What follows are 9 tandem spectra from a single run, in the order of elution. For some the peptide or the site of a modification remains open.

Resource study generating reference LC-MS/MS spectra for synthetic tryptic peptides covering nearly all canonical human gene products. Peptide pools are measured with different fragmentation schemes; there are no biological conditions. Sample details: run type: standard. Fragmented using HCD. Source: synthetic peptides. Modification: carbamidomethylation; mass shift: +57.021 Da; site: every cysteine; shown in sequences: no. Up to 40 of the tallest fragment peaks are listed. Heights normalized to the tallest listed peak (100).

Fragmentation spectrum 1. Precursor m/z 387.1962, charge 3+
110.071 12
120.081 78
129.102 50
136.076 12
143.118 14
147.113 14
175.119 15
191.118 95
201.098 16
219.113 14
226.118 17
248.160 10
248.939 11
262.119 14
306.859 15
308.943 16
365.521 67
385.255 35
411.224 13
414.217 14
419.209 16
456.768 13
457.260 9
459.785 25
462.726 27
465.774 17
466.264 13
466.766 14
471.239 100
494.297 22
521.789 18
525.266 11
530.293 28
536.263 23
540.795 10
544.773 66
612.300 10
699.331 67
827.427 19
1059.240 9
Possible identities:
* AFNKSSNYTK (99%)
Formula: C51H78N14O17; Explained intensity: 61%
Peak assignments: 120.081 -> imm. F, 129.102 -> y1-H2O, 136.076 -> imm. Y, 147.113 -> y1, 191.118 -> a2, 219.113 -> b2, 248.160 -> y2, 262.119 -> int(FN), 411.224 -> y3, 414.217 -> y7^2+, 462.726 -> y8-NH3^2+, 471.239 -> y8^2+, 525.266 -> y4, 536.263 -> y9-NH3^2+, 544.773 -> y9^2+, 612.300 -> y5, 699.331 -> y6, 827.427 -> y7

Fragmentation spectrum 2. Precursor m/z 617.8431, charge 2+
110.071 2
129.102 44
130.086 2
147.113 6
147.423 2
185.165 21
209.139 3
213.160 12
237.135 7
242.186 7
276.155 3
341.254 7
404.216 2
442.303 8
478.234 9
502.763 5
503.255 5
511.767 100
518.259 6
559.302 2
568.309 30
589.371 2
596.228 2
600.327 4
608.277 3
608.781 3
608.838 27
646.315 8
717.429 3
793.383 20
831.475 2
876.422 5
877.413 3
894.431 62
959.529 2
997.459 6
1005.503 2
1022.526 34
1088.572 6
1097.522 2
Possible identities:
* VLKTFQNQEK (99%)
Formula: C55H91N15O17; Explained intensity: 91%
Peak assignments: 129.102 -> y1-H2O, 130.086 -> y1-NH3, 147.113 -> y1, 185.165 -> a2, 213.160 -> b2, 242.186 -> int(LK), 276.155 -> y2, 341.254 -> b3, 404.216 -> y3, 442.303 -> b4, 502.763 -> y8-H2O^2+, 503.255 -> y8-NH3^2+, 511.767 -> y8^2+, 518.259 -> y4, 559.302 -> y9-H2O^2+, 568.309 -> y9^2+, 589.371 -> b5, 608.838 -> p-H2O^2+, 646.315 -> y5, 717.429 -> b6, 793.383 -> y6, 831.475 -> b7, 876.422 -> y7-H2O, 877.413 -> y7-NH3, 894.431 -> y7, 959.529 -> b8, 1005.503 -> y8-NH3, 1022.526 -> y8, 1088.572 -> b9

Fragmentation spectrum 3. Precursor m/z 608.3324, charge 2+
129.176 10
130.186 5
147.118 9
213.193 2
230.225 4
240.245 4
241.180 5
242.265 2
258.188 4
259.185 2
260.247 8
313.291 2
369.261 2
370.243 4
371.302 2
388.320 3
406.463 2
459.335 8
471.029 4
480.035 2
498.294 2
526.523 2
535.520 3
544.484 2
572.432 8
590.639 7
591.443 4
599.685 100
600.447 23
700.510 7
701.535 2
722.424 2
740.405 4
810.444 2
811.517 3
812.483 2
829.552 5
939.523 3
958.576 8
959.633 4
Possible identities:
* QEEEKLAQLK (60%)
* anything else (40%)
Peak assignments: 370.243 -> y3-H2O, 811.517 -> y7-H2O, 812.483 -> y7-NH3

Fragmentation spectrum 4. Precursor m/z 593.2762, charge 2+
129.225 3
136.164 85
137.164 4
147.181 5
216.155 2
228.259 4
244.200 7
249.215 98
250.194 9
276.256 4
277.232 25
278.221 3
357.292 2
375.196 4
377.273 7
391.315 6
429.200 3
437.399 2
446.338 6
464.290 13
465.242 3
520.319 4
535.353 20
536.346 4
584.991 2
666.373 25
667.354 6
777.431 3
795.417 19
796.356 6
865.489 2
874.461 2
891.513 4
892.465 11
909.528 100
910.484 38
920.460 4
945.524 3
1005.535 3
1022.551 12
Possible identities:
* YLNEMASTEK (60%)
* anything else (40%)
Peak assignments: none made

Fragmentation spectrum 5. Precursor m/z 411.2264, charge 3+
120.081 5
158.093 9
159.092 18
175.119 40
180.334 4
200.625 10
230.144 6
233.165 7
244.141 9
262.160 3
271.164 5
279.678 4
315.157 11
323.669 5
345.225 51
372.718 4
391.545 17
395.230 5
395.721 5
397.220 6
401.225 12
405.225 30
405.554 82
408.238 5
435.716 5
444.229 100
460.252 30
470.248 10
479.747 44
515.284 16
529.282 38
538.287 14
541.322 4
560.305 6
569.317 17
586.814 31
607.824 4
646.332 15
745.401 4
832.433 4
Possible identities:
* RSRSVWDAVR (99%)
Formula: C52H86N20O15; Explained intensity: 79%
Peak assignments: 158.093 -> y1-NH3, 159.092 -> imm. W, 175.119 -> y1, 200.625 -> b3^2+, 244.141 -> b2, 315.157 -> y5-NH3^2+, 323.669 -> y5^2+, 345.225 -> y3, 405.225 -> p-H2O^3+, 405.554 -> p-NH3^3+, 435.716 -> b7-NH3^2+, 444.229 -> b7^2+, 460.252 -> y4, 470.248 -> b4-NH3, 479.747 -> b8^2+, 529.282 -> b9^2+, 538.287 -> y9^2+, 569.317 -> b5-NH3, 646.332 -> y5, 745.401 -> y6, 832.433 -> y7

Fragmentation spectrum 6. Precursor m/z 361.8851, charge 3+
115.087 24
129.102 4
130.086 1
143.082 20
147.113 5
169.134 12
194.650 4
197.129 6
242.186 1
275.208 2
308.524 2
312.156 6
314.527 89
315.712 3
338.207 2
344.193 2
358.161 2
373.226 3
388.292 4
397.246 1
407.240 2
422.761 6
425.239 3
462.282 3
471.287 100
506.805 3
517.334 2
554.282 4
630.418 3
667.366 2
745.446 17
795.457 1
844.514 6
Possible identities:
* AAPVDLELKK (99%)
Formula: C49H86N12O15; Explained intensity: 98%
Peak assignments: 115.087 -> a2, 129.102 -> y1-H2O, 130.086 -> y1-NH3, 143.082 -> b2, 147.113 -> y1, 169.134 -> int(PV-CO), 194.650 -> y3^2+, 197.129 -> int(PV), 242.186 -> int(LK), 275.208 -> y2, 312.156 -> int(PVD), 314.527 -> y8^3+, 315.712 -> y5^2+, 338.207 -> y9^3+, 358.161 -> int(DLE), 373.226 -> y6^2+, 388.292 -> y3, 422.761 -> y7^2+, 425.239 -> int(PVDL), 462.282 -> y8-H2O^2+, 471.287 -> y8^2+, 506.805 -> y9^2+, 517.334 -> y4, 554.282 -> int(PVDLE), 630.418 -> y5, 667.366 -> int(PVDLEL), 745.446 -> y6, 844.514 -> y7

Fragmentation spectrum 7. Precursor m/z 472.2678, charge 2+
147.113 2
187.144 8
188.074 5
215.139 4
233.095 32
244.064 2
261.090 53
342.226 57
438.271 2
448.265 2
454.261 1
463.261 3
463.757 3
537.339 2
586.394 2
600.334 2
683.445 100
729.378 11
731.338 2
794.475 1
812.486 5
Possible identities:
* MEPLQVVK (98%)
Formula: C42H74N10O12S; Explained intensity: 88%
Peak assignments: 147.113 -> y1, 233.095 -> a2, 261.090 -> b2, 342.226 -> y6^2+, 438.271 -> int(PLQV), 463.261 -> p-H2O^2+, 463.757 -> p-NH3^2+, 537.339 -> int(PLQVV), 586.394 -> y5, 683.445 -> y6, 794.475 -> y7-H2O, 812.486 -> y7

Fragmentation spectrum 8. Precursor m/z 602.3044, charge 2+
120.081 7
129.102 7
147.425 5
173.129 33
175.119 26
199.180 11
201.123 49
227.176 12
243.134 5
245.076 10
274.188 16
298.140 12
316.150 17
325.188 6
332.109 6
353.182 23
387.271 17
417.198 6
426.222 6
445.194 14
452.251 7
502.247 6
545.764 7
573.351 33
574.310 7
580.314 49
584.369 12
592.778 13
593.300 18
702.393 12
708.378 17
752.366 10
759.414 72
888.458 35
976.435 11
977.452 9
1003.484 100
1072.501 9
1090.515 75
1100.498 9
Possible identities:
* LSDEGEWLVR (99%)
Formula: C53H82N14O18; Explained intensity: 71%
Peak assignments: 173.129 -> a2, 175.119 -> y1, 201.123 -> b2, 245.076 -> int(DE), 274.188 -> y2, 298.140 -> b3-H2O, 316.150 -> b3, 332.109 -> int(SDE), 387.271 -> y3, 417.198 -> a4, 445.194 -> b4, 502.247 -> y8^2+, 545.764 -> y9^2+, 573.351 -> y4, 593.300 -> p-H2O^2+, 702.393 -> y5, 759.414 -> y6, 888.458 -> y7, 1003.484 -> y8, 1072.501 -> y9-H2O, 1090.515 -> y9

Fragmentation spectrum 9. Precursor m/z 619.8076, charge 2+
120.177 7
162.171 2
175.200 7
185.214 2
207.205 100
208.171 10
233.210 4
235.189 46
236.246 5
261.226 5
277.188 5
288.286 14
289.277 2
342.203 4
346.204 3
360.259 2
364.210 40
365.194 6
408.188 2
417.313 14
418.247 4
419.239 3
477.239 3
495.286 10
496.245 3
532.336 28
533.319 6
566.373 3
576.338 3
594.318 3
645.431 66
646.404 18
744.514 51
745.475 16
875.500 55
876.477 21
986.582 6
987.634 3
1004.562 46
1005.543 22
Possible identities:
* SFEMVLDEIR (60%)
* anything else (40%)
Peak assignments: none made